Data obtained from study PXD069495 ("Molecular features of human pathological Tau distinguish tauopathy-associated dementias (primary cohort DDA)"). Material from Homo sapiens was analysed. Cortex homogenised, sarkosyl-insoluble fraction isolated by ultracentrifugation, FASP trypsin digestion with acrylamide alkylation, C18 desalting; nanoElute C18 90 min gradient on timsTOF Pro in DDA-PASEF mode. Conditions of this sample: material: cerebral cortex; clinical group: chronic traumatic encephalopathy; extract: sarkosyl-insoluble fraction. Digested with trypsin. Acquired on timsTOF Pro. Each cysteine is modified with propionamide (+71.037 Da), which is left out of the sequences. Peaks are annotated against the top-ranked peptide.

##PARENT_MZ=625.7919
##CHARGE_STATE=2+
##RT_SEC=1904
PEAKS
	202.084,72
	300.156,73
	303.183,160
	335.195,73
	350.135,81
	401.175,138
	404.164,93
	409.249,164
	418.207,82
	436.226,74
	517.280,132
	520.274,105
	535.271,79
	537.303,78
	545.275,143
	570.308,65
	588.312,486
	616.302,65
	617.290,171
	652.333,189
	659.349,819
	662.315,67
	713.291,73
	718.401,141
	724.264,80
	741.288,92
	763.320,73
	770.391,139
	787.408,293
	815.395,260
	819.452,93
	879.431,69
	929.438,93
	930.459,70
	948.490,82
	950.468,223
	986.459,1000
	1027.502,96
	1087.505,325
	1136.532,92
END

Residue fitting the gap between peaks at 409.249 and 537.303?
Spacing 128.054 -> glutamine (Q), residue mass 128.059.

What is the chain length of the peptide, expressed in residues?
Length: 10 residues.

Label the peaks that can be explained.
409.249 [y3], 537.303 [y4], 652.333 [y5], 815.395 [y6], 929.438 [y7], 986.459 [y8], 1087.505 [y9], 520.274 [y4-NH3]

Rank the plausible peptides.
YTGNYDQYVK
Assignment confidence: secure, 99%

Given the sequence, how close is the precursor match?
Error in ppm: +6.2 (calculated m/z 625.7880).

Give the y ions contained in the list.
y3, y4, y5, y6, y7, y8 and y9.

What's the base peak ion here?
That peak, m/z 986.459, is y8: the last 8 residues (GNYDQYVK), charge 1+.

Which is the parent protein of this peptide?
ATP-binding cassette sub-family F member 2 (ABCF2, Q9UG63), residues 306 to 315.